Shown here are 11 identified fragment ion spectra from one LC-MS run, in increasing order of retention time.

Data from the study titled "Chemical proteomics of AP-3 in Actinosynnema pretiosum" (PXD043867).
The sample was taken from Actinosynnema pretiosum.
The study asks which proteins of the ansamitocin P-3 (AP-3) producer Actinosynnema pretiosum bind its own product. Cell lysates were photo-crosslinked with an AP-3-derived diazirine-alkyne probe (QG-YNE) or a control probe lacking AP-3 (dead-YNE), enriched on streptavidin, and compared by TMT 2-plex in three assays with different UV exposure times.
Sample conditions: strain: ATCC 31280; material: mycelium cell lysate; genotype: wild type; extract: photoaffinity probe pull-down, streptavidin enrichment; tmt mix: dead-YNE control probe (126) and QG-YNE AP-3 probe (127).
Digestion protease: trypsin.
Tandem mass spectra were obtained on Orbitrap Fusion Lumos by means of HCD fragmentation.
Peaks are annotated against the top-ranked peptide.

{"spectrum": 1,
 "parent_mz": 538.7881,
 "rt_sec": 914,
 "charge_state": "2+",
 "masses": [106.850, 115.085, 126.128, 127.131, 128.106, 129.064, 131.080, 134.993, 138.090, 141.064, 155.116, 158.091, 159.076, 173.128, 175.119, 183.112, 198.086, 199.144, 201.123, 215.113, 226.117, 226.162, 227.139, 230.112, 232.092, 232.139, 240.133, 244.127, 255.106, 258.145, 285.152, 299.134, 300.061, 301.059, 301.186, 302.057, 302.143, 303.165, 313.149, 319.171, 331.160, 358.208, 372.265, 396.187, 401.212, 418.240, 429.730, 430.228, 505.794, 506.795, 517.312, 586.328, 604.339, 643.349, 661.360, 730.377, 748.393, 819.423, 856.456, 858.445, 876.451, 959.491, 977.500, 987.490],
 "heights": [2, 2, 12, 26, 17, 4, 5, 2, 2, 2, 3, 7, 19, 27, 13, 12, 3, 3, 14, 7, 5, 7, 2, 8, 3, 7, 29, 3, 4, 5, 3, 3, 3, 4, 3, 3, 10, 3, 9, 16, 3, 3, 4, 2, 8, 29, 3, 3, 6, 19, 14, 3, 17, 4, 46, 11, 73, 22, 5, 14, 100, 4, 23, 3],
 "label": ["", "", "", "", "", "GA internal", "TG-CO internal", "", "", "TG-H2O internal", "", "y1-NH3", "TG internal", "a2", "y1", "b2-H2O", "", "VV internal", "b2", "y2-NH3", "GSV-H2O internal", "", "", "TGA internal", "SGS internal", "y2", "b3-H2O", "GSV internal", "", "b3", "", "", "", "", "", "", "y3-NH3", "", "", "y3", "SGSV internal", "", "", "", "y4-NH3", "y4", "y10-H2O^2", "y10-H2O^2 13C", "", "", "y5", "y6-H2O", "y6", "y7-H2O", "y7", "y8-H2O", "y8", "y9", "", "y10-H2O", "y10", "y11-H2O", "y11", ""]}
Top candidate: VTGASGSVVSGR
Conf.: near certain, 99%
Calculated monoisotopic mass: 1075.5622 Da; Precursor mass error: -0.5 ppm; Bonds covered: 11 of 11

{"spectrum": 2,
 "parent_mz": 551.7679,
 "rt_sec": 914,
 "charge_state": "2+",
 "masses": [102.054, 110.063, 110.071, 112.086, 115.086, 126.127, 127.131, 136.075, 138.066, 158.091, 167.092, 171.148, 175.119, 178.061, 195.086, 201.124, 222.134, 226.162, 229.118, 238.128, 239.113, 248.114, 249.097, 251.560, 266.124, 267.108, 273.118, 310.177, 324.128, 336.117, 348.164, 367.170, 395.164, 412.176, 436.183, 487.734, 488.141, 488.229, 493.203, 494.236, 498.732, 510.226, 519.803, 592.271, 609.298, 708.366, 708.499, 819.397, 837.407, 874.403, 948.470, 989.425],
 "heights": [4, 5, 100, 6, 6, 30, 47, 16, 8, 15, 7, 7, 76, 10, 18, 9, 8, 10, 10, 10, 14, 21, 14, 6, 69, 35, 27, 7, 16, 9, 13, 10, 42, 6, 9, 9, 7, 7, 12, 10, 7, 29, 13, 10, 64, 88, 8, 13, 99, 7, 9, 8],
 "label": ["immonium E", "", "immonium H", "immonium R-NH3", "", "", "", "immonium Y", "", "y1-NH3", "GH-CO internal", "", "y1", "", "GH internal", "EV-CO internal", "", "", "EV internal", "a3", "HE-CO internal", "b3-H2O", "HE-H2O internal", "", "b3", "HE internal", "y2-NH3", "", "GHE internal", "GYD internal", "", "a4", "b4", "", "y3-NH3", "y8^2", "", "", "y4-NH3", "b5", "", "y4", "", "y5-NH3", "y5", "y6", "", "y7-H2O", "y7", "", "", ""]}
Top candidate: AGHEVVGYDR
Conf.: near certain, 99%
Calculated monoisotopic mass: 1101.5203 Da; Precursor mass error: +0.8 ppm; Bonds covered: 6 of 9

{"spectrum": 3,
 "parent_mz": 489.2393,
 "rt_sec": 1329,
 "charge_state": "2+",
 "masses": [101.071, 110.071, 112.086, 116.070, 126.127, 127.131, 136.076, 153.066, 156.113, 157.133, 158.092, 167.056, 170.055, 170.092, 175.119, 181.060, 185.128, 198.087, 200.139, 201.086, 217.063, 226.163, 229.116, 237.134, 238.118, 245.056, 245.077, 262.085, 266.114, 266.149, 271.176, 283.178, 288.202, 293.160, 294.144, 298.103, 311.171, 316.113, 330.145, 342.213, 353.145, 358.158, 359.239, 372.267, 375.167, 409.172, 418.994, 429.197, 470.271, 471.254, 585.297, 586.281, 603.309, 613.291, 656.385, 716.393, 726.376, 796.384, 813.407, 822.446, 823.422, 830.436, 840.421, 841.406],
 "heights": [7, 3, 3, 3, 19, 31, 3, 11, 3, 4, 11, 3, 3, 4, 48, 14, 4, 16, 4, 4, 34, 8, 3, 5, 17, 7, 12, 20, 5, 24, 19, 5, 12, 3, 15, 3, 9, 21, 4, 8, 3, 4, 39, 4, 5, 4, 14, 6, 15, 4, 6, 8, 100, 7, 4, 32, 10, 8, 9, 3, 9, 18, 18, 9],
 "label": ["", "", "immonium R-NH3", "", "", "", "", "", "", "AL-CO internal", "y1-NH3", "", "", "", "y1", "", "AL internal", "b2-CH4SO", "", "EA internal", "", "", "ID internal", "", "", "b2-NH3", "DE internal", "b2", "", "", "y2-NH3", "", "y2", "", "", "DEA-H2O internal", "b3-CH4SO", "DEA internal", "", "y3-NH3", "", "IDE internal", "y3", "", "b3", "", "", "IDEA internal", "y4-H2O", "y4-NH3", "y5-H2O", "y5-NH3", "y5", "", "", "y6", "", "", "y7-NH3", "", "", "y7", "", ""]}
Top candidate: M[+15.9949]NIDEALR
Conf.: near certain, 99%
Calculated monoisotopic mass: 976.4648 Da; Precursor mass error: -0.7 ppm; Bonds covered: 6 of 7

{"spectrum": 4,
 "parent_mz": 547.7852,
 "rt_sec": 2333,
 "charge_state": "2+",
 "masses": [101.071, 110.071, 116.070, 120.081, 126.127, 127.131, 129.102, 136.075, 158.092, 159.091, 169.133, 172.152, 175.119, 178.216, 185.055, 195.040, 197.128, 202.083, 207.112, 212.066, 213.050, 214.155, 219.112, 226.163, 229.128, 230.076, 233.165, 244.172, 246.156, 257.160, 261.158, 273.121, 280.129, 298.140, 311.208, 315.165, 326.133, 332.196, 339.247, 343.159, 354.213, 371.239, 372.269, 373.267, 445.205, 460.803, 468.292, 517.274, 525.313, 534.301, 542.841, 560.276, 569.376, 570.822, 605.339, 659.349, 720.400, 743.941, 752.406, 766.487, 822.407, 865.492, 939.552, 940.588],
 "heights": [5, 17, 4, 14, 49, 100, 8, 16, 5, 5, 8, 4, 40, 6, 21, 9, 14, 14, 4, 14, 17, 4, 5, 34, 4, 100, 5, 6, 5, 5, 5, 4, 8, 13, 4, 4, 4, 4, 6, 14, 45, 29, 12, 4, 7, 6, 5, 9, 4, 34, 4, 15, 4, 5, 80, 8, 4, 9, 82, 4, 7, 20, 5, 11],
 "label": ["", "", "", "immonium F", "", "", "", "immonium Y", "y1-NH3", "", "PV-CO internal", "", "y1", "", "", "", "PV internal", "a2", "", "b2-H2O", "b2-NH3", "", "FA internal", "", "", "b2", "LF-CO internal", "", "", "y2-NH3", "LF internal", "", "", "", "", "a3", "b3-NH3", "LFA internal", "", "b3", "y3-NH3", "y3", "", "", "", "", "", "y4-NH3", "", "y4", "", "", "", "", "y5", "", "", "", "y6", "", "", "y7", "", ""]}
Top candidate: DNLFAYPVR
Conf.: near certain, 99%
Calculated monoisotopic mass: 1093.5556 Da; Precursor mass error: +0.2 ppm; Bonds covered: 6 of 8

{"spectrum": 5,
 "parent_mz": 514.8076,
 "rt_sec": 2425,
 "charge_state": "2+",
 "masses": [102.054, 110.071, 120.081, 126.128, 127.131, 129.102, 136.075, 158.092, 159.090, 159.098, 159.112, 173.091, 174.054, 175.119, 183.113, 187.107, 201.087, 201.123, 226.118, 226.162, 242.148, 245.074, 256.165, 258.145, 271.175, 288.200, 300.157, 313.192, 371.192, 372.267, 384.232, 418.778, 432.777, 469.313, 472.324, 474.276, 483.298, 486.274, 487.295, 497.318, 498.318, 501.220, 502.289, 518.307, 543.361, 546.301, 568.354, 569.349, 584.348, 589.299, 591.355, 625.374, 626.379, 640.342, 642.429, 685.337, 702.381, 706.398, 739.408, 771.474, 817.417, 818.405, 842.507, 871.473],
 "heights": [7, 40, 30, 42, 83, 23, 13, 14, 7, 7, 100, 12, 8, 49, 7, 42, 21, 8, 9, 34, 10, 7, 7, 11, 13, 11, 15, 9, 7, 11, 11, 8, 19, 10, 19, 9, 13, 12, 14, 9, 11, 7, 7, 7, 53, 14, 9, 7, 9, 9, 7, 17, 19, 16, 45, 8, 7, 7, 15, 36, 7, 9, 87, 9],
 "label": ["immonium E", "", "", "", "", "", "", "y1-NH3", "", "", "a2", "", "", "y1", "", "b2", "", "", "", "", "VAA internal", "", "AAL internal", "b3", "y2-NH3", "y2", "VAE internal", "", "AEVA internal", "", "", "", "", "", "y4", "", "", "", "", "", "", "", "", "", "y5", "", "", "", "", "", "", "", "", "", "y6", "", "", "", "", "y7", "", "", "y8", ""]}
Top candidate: SVAEVAALLR
Conf.: near certain, 99%
Calculated monoisotopic mass: 1027.6026 Da; Precursor mass error: -1.9 ppm; Bonds covered: 7 of 9

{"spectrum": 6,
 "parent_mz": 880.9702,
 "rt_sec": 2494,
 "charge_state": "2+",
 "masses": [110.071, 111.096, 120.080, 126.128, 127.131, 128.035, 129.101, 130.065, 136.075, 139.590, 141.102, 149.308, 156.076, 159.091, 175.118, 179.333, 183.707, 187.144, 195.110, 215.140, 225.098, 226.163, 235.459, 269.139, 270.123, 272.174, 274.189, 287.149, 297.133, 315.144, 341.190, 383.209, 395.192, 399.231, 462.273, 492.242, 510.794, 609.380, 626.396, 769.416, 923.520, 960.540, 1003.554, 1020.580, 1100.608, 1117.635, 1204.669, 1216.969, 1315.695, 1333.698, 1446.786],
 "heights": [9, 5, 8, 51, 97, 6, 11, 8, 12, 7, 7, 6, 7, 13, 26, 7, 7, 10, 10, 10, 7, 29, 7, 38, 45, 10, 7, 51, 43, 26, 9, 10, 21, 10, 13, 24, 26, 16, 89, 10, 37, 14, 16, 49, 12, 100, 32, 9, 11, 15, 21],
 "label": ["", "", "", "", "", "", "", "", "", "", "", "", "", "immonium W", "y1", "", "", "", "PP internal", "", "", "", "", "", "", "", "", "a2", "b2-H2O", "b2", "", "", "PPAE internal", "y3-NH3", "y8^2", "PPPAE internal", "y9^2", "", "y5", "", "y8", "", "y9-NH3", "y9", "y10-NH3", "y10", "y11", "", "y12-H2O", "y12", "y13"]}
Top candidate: QWIESPPPAEPLLQR
Conf.: near certain, 99%
Calculated monoisotopic mass: 1759.9257 Da; Precursor mass error: +0.1 ppm; Bonds covered: 8 of 14

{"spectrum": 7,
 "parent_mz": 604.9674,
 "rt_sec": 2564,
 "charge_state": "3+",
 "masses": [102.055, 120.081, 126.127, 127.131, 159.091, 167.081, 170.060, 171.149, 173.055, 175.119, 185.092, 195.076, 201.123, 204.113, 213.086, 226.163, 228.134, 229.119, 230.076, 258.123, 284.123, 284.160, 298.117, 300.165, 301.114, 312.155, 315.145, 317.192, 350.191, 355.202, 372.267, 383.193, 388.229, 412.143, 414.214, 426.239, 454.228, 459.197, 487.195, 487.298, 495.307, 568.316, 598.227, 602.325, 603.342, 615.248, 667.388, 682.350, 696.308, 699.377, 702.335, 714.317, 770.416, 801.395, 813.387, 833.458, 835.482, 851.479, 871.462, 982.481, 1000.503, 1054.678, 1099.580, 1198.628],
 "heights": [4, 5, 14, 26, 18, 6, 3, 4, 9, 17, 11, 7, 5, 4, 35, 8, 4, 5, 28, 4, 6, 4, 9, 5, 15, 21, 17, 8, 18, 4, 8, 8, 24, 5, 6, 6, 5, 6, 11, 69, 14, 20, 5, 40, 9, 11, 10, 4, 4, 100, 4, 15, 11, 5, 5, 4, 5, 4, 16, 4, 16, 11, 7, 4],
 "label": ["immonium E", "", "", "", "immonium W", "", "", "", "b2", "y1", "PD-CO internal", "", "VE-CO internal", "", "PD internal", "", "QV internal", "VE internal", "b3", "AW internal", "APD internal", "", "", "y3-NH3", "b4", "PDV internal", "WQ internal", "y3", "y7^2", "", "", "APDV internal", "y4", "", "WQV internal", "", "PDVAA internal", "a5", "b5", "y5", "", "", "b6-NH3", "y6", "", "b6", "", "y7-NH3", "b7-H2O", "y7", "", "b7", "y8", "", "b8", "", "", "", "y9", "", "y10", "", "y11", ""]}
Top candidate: DGGAWQVVETAPDVAAAR
Conf.: near certain, 99%
Calculated monoisotopic mass: 1811.8802 Da; Precursor mass error: +0.1 ppm; Bonds covered: 15 of 17

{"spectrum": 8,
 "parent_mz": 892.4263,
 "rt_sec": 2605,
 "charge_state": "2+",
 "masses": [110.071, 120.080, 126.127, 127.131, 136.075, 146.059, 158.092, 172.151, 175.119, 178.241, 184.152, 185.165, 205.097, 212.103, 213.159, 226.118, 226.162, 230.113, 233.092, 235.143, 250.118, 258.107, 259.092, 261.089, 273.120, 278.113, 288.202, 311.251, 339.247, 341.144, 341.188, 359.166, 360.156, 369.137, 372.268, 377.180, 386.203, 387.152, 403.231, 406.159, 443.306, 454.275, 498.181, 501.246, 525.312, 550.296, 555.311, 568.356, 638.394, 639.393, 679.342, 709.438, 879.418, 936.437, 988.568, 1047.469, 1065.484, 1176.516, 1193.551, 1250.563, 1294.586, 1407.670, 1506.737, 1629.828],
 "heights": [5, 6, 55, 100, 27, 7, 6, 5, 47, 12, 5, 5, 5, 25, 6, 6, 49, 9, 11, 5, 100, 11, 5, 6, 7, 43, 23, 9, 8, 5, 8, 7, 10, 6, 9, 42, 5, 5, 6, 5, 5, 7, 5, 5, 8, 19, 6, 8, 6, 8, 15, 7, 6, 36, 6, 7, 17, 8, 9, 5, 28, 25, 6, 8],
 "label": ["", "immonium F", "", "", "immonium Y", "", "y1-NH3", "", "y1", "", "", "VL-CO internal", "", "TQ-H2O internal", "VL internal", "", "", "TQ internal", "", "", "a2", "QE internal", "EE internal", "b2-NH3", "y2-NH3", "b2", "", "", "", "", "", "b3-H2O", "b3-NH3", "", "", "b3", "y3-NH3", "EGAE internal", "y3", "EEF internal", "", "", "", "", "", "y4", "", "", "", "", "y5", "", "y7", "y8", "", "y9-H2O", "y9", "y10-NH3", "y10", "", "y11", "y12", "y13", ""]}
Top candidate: NYVLTQEGAEEFLDR
Conf.: near certain, 99%
Calculated monoisotopic mass: 1782.8424 Da; Precursor mass error: -2.5 ppm; Bonds covered: 11 of 14

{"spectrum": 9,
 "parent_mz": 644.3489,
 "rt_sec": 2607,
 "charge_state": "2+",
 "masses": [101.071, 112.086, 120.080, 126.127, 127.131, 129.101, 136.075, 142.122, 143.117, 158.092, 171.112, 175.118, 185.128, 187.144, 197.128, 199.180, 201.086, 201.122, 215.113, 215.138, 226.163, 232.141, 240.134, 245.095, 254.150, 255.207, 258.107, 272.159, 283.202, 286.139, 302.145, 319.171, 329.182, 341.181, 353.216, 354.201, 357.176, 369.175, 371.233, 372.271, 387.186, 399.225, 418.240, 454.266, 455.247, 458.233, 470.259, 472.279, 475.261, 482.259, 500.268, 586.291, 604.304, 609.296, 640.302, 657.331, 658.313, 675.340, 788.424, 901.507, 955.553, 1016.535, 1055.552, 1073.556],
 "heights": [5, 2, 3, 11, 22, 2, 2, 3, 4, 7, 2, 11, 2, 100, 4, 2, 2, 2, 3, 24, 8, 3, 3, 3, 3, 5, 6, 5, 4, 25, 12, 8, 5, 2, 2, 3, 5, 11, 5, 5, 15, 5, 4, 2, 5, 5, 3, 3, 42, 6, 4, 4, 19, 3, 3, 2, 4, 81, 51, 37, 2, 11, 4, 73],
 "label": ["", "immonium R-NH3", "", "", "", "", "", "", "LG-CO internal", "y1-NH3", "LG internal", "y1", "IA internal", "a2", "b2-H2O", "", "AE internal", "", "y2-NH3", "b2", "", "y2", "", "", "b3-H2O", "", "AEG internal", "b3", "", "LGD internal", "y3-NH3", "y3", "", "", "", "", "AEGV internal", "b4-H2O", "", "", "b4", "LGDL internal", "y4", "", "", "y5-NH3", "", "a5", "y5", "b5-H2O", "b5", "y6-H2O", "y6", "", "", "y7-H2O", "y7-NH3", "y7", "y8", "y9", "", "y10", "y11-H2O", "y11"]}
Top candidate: TLGDLIAEGVSGR
Conf.: near certain, 99%
Calculated monoisotopic mass: 1286.6830 Da; Precursor mass error: +0.2 ppm; Bonds covered: 11 of 12

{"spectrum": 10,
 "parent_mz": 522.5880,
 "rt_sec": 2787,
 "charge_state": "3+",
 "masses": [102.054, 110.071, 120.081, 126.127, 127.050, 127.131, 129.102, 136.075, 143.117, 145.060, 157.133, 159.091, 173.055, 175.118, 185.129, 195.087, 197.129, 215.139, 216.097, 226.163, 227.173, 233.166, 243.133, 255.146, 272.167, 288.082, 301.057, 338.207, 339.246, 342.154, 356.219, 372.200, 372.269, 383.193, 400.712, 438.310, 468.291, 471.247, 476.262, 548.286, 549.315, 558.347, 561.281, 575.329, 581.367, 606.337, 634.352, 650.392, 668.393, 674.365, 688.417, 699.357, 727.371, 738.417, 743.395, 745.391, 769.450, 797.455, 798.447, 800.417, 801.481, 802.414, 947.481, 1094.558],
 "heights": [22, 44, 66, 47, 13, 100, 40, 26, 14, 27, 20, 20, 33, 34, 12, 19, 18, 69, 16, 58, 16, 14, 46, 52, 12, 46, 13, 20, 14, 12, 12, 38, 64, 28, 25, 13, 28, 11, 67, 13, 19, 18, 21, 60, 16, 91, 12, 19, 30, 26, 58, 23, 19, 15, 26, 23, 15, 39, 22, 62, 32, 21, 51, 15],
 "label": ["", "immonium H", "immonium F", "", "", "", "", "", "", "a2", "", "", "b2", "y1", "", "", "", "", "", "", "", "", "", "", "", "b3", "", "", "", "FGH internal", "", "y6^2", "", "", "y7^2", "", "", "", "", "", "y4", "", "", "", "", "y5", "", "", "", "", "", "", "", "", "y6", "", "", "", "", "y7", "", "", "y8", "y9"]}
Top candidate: DGDALFFGHGFNIR
Conf.: near certain, 99%
Calculated monoisotopic mass: 1564.7423 Da; Precursor mass error: -0.1 ppm; Bonds covered: 9 of 13

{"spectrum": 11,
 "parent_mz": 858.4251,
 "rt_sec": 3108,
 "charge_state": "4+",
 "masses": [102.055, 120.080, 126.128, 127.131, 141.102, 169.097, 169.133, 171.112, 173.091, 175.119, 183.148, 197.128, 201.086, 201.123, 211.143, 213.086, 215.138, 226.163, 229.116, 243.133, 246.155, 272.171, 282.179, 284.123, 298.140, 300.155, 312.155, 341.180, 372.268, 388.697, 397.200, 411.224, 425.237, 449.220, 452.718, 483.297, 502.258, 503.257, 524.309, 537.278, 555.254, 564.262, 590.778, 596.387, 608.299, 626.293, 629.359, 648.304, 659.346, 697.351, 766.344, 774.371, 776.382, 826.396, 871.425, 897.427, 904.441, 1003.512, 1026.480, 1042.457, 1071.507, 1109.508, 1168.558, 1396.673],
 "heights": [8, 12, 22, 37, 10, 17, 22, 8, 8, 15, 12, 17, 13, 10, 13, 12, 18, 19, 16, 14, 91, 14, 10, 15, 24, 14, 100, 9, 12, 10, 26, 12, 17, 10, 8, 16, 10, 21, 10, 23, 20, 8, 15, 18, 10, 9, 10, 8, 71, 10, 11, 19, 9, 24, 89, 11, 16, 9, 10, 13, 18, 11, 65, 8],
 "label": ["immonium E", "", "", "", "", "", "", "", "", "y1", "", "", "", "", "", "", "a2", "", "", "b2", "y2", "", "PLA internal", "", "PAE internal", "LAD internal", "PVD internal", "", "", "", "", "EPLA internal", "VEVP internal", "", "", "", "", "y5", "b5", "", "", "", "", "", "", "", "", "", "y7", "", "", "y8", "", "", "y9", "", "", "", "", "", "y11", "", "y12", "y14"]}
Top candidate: LEPLADGATAEAETAAVEVPVDLPAEPDGVAADAR
Conf.: very likely, 90%
Calculated monoisotopic mass: 3429.6787 Da; Precursor mass error: -2.2 ppm; Bonds covered: 11 of 34